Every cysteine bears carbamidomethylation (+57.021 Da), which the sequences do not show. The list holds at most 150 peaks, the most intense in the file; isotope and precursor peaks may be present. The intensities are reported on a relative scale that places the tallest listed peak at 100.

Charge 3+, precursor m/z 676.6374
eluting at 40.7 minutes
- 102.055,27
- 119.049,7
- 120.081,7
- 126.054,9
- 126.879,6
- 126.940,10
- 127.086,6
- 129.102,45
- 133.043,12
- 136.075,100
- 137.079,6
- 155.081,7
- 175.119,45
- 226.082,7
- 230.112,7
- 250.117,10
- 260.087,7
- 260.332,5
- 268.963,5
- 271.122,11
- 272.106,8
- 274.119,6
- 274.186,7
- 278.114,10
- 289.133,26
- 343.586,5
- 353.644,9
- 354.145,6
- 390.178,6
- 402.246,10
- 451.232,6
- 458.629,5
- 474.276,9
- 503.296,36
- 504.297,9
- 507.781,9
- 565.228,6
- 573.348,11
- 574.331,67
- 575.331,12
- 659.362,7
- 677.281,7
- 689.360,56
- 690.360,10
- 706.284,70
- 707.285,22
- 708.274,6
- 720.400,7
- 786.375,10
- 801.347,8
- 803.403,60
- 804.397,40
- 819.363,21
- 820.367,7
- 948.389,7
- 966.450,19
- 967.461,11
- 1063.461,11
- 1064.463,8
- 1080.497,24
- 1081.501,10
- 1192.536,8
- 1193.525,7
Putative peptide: CKTGSGDIENYNDATQVR
Match confidence: confident, 99%
Mods: only the fixed ones
Chemical formula: C81H130N26O33S
Monoisotopic mass: 2026.9014 Da
Mass error: -5.4 ppm
Precursor neutral mass: 2026.890 Da
Order not fixed by the main ion series: C1-K2, G4-D7
Matched peaks: y1 at 175.12; y2 at 274.19; y3 at 402.25; y4 at 503.30; y5 at 574.33; y6 at 689.36; y7 at 803.40; y8 at 966.45; y9 at 1080.50; b2 at 289.13; b3 at 390.18; b7 at 706.28; b7^2 at 353.64; b8 at 819.36; y7-NH3 at 786.38; y9-NH3 at 1063.46; y10-NH3 at 1192.54; b2-H2O at 271.12; b2-NH3 at 272.11; b8-H2O at 801.35; a1 at 133.04; int(TQ) at 230.11; int(NY-CO) at 250.12; int(SGD) at 260.09; int(NY) at 278.11; E immonium at 102.06; Y immonium at 136.08; Y immonium+i at 137.08; b7^2+i at 354.15; y4+i at 504.30; y5+i at 575.33; y6+i at 690.36; b7+i at 707.29; b8+i at 820.37; y8+i at 967.46; y9-NH3+i at 1064.46; y9+i at 1081.50

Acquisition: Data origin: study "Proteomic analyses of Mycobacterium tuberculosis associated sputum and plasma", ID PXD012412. The study's record names Mycobacterium tuberculosis and Homo sapiens. Conditions of this sample: extract: FASP tryptic digest. The proteins had been digested by trypsin. For these measurements the instrument was Q Exactive and fragmentation was done by HCD.